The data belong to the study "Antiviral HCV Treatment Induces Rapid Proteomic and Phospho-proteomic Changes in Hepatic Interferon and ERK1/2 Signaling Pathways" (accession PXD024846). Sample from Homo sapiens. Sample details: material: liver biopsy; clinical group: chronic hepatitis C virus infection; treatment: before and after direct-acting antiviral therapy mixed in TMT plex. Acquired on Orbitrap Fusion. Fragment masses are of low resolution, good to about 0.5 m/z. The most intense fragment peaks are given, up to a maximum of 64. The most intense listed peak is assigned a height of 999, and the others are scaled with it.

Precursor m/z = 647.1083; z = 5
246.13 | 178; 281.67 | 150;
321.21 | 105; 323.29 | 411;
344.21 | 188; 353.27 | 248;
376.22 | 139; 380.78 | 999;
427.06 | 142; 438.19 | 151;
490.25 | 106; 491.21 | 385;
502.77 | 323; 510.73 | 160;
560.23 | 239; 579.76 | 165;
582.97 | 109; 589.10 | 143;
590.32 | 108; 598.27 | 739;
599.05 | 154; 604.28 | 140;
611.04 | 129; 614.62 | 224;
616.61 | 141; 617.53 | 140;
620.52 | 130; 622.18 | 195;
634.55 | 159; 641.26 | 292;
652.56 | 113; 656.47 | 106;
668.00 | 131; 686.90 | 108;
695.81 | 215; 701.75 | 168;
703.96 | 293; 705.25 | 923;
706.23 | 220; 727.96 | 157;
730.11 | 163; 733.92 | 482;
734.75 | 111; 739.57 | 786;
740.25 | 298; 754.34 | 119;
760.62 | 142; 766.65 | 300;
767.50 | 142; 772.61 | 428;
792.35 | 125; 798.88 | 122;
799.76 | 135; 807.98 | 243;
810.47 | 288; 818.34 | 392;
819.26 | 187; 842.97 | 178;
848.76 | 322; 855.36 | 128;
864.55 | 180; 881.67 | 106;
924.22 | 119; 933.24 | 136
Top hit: (+229.16)-NM(+15.99)VDLVNTHHLHSSS(+79.97)DDEDDRLK(+229.16)
Assignment confidence: 50%
Alternatives: (+229.16)-NM(+15.99)VDLVNTHHLHSS(+79.97)SDDEDDRLK(+229.16), probability 25%; (+229.16)-NM(+15.99)VDLVNTHHLHS(+79.97)SSDDEDDRLK(+229.16), probability 20%
The peaks do not settle the modification site.
Species: Homo sapiens
Neutral mass: 3230.505 Da
Peak annotations, taking the likeliest candidate: 323.29 y_3(2+); 344.21 b_1; 376.22 y_1; 380.78 y_4(2+); 491.21 b_2; 502.77 y_6(2+); 703.96 b_10(2+); 705.25 b_4; 706.23 b_4 iso1; 739.57 y_11-98(2+); 760.62 b_11(2+) or y_4; 772.61 y_17(3+); 818.34 b_5; 819.26 b_5 iso1